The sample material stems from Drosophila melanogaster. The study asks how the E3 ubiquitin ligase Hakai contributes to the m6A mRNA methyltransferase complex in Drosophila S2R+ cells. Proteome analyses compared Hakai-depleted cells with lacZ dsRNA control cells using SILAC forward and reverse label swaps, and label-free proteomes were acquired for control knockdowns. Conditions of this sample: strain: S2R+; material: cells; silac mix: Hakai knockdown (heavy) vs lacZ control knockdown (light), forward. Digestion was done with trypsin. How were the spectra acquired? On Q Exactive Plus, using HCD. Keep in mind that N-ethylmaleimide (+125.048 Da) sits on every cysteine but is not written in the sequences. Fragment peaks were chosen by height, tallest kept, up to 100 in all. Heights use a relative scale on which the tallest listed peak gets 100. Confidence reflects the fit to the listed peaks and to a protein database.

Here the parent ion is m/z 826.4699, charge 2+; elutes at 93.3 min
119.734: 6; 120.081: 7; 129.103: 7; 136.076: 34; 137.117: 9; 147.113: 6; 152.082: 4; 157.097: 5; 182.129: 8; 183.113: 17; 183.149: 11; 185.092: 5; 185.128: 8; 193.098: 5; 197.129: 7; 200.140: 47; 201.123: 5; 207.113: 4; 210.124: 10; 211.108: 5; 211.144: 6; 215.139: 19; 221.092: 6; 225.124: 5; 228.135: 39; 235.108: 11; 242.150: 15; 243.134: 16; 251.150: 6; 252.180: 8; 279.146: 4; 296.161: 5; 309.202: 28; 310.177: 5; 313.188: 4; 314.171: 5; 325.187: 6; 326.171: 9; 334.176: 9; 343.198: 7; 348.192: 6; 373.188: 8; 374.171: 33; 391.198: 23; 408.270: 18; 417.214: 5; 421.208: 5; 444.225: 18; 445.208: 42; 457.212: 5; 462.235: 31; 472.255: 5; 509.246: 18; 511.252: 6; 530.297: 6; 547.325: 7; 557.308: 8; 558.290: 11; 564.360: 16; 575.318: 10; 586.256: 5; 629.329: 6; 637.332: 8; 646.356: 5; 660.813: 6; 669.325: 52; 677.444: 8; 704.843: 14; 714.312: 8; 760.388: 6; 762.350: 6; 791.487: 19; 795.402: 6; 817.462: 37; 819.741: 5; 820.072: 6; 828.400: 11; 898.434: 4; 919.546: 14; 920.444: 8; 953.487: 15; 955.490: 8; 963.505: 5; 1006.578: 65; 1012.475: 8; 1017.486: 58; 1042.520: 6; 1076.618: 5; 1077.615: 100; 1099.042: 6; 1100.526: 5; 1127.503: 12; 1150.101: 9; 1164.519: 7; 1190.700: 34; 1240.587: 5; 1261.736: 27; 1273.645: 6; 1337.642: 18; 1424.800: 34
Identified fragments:
252.180	y2 +PK[Label:13C(6)15N(2)]
309.202	y3 +G
408.270	y4 +V
564.360	y6 +GV
677.444	y7 +L
791.487	y8 +N
919.546	y9 +Q
1006.578	y10 +S
1077.615	y11 +A
1190.700	y12 +I
1261.736	y13 +A
1424.800	y14 +Y
228.135	b2 +QV
391.198	b3 +Y
462.235	b4 +A
575.318	b5 +I
646.356	b6 +A
137.117	y1-H2O
210.124	b2-H2O
211.108	b2-NH3
373.188	b3-H2O
374.171	b3-NH3
444.225	b4-H2O
445.208	b4-NH3
557.308	b5-H2O
558.290	b5-NH3
629.329	b6-NH3
200.140	a2
547.325	a5
817.462	parent-H2O²⁺
129.103	int GV-CO
157.097	int GV
185.128	int AI
207.113	int YA-CO
235.108	int YA
313.188	int GVVG
334.176	int VYA
343.198	int AIAS
348.192	int YAI
136.076	imm. Y
Matches:
#1 QVYAIASQNLGVVGPK[Label:13C(6)15N(2)] 0.99
Elemental formula: C68[13C]6H122N18[15N]2O22 | Monoisotopic mass: 1650.9185 Da | Bonds covered: 12 of 15 | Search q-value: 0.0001 | From protein: Complex I assembly factor Egm, mitochondrial (Egm, Q5U117) | Organism: Drosophila melanogaster | Precursor neutral mass: 1650.925 Da | Residues whose order the peaks leave open: Q1-V2, G11-V12, P15-K16